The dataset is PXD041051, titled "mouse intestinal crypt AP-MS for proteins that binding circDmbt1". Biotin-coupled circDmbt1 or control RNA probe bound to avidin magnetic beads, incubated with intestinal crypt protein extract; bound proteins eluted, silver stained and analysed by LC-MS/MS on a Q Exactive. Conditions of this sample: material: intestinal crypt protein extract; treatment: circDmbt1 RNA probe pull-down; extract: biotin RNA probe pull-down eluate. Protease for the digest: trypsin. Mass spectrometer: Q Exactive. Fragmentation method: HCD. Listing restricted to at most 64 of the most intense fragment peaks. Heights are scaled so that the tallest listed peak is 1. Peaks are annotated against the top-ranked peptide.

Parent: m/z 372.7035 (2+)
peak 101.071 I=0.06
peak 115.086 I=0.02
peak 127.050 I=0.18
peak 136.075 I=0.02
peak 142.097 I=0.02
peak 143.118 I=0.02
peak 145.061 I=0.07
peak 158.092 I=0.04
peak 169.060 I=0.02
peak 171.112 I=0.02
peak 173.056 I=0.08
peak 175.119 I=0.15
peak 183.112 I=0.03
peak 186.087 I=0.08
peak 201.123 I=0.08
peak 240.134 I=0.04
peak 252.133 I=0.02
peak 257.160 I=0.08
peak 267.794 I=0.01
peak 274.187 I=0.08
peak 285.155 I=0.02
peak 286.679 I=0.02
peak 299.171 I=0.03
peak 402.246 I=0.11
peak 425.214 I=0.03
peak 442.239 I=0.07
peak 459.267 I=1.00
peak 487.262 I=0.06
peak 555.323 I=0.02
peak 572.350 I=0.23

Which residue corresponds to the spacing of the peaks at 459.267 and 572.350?
A difference of 113.083 is observed; it matches leucine or isoleucine (L/I), residue mass 113.084.

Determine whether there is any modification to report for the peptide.
Nope.

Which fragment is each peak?
175.12 is y(1), 274.19 is y(2), 402.25 is y(3), 459.27 is y(4), 572.35 is y(5), 286.68 is y(5) 2+, 173.06 is b(2), 158.09 is y(1)-NH3, 257.16 is y(2)-NH3, 442.24 is y(4)-NH3, 555.32 is y(5)-NH3, 145.06 is a(2), 143.12 is int. IG-CO, 171.11 is int. IG, 186.09 is int. GQ, 285.16 is int. GQV, 299.17 is int. IGQ, 101.07 is imm. Q

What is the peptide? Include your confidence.
1) GDIGQVR - 0.95

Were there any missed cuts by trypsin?
No missed sites.

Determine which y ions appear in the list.
y1, y2, y3, y4 and y5.

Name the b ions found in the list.
b2.

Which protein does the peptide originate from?
Leucine-rich PPR motif-containing protein, mitochondrial (Lrpprc, Q6PB66), residues 280 to 286.